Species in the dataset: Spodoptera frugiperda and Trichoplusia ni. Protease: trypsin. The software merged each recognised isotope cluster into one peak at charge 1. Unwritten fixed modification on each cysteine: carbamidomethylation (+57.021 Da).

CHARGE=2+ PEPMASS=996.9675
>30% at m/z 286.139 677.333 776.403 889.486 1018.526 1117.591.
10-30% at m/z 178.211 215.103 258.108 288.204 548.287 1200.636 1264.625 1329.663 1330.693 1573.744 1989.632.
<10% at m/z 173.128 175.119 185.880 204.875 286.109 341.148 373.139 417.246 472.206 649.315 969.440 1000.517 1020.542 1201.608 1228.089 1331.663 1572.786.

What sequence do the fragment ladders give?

The precursor ion at m/z 996.9675 carries charge 2+, so its neutral mass is 1991.920 Da.

We read the y series from the C-terminus, starting from water plus a proton (19.018):
y1 175.119: +156.101 = R
y2 288.204: +113.085 = L/I
y3 417.246: +129.042 = E
y4 548.287: +131.041 = M
y5 677.333: +129.046 = E
y6 776.403: +99.070 = V
y7 889.486: +113.083 = L/I
y8 1018.526: +129.040 = E
y9 1117.591: +99.065 = V
y10 1264.625: +147.034 = M(+15.99)
What remains between the final y ion and the whole peptide (MH+)? 728.30 = an open gap

We read the b series from the N-terminus, starting from a proton (1.007):
b2 215.103: +214.096 = a gap, perhaps D + V
b3 286.139: +71.036 = A
b? 472.206: +186.067 = a gap, perhaps W, or A + D, or E + G

Between the cleavages of b 472.206 and y 1264.625, by the precursor mass: 257.10 = a gap, perhaps A + W, or E + Q

The steps fix <214.096>A<186.067><257.10>M(ox)VELVEMELR, where a mass stands for residues that they leave open. Mass does not tell L from I, so L stands for either.

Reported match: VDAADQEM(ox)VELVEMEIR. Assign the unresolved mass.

214.096: VD, 214.095 by calculation
186.067: AD, 186.064 by calculation
257.10: QE, 257.101 by calculation
Its calculated mass is 1991.918 Da, and the precursor gives 1991.920.

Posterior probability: 99%
Labelled peaks:
mz,ion
175.12,y1
215.10,b2
258.11,internal QE
286.14,b3
288.20,y2
373.14,internal DQE
417.25,y3
472.21,b5
548.29,y4
677.33,y5
776.40,y6
889.49,y7
1000.52,y8-H2O
1018.53,y8
1117.59,y9
1200.64,y10-CH4SO
1264.63,y10